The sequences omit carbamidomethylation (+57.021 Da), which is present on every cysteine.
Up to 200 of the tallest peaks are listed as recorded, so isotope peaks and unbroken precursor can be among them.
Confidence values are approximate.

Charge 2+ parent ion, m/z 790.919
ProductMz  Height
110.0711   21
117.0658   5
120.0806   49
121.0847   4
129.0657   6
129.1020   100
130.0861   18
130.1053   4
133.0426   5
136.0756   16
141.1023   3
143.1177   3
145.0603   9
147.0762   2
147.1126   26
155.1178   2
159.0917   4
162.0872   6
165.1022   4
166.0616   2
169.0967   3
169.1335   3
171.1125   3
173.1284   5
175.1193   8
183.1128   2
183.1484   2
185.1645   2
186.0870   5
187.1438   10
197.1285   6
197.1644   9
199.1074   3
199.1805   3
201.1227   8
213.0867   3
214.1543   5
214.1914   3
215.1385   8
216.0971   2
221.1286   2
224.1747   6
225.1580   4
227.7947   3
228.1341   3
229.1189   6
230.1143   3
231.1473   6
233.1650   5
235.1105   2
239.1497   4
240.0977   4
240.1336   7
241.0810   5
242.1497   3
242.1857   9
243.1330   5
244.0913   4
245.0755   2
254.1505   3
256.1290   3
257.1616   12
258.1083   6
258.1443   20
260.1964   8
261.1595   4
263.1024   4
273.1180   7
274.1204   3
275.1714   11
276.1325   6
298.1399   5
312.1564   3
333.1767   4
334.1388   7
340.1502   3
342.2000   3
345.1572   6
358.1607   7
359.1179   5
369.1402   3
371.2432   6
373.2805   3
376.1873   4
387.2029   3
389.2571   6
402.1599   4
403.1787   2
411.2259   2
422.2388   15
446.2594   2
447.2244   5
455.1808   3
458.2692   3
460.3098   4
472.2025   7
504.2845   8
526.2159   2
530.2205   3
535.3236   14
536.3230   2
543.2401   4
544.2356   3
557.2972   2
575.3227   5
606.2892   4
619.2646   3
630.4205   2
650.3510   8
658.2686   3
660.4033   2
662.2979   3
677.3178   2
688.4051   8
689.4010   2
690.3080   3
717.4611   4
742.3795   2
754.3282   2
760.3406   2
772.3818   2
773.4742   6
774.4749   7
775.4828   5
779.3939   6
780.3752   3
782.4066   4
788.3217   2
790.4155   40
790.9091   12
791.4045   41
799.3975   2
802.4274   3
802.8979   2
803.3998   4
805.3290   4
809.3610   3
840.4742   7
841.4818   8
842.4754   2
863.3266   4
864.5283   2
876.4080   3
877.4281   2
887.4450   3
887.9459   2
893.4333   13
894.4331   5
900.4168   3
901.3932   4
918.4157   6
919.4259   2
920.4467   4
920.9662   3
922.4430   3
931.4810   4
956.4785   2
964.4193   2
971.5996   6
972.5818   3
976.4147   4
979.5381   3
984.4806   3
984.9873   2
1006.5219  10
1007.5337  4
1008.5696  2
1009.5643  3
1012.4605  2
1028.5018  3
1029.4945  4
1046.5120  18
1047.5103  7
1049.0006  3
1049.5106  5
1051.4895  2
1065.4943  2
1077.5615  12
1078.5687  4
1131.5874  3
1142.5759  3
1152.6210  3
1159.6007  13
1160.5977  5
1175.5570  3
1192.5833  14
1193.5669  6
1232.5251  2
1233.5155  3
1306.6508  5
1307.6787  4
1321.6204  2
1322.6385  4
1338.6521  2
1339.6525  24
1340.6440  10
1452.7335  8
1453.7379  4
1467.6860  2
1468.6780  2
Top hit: KLFDALNEDLFQK - confident, 99%
Modifications: none | Share of listed intensity explained: 49% | Bond coverage: 12 of 12 | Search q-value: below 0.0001 | Protein match: Heat shock 70 kDa protein 13 (Hspa13, Q8BM72) | Residues: 368-380 | Species: Mus musculus | Order taken from the database: none
Labelled peaks: y1 +K at 147.1126, y2 +Q at 275.1714, y3 +F at 422.2388, y4 +L at 535.3236, y5 +D at 650.3510, y6 +E at 779.3939, y7 +N at 893.4333, y7 2+ at 447.2244, y8 +L at 1006.5219, y9 +A at 1077.5615, y10 +D at 1192.5833, y11 +F at 1339.6525, y12 +L at 1452.7335, b2 +KL at 242.1857, b3 +F at 389.2571, b4 +D at 504.2845, b5 +A at 575.3227, b6 +L at 688.4051, b8 +NE at 931.4810, b9 +D at 1046.5120, b10 +L at 1159.6007, b11 +F at 1306.6508, y1-H2O at 129.1020, y1-NH3 at 130.0861, y2-H2O at 257.1616, y2-NH3 at 258.1443, y7-NH3 at 876.4080, y10-NH3 at 1175.5570, y11-NH3 at 1322.6385, b2-H2O at 224.1747, b2-NH3 at 225.1580, b3-H2O at 371.2432, b9-H2O at 1028.5018, b9-NH3 at 1029.4945, b10-NH3 at 1142.5759, a2 at 214.1914, a6 at 660.4033, precursor-NH3 2+ at 782.4066, internal DL-CO at 201.1227, internal NE-CO at 216.0971, internal LN at 228.1341, internal DL at 229.1189, internal LF-CO at 233.1650, internal NE at 244.0913, internal ED at 245.0755, internal LF at 261.1595, internal FD at 263.1024, internal FQ at 276.1325, internal FDA at 334.1388, internal EDL-H2O at 340.1502, internal EDL at 358.1607, internal NED at 359.1179, internal LFD at 376.1873, internal LNED at 472.2025, immonium F at 120.0806, immonium F iso1 at 121.0847, y1-H2O iso1 at 130.1053, y4 iso1 at 536.3230, y7 iso1 at 894.4331, y8 iso1 at 1007.5337, b9 iso1 at 1047.5103, y9 iso1 at 1078.5687, b10 iso1 at 1160.5977, y12 iso1 at 1453.7379
Likely interfering peptide: SGQEQIEDRDTMDFSGLSLIK/3 at m/z 790.38, with b2 at 145.0603, y2 at 260.1964, b3 at 273.1180, y3 at 373.2805, b4 at 402.1599, y4 at 460.3098, b5 at 530.2205, y6 at 630.4205

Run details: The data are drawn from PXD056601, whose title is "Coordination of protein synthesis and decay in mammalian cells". The sample derives from Mus musculus. Proteolytic enzyme: trypsin. MS2 spectra: HCD, acquired on Orbitrap Exploris 480.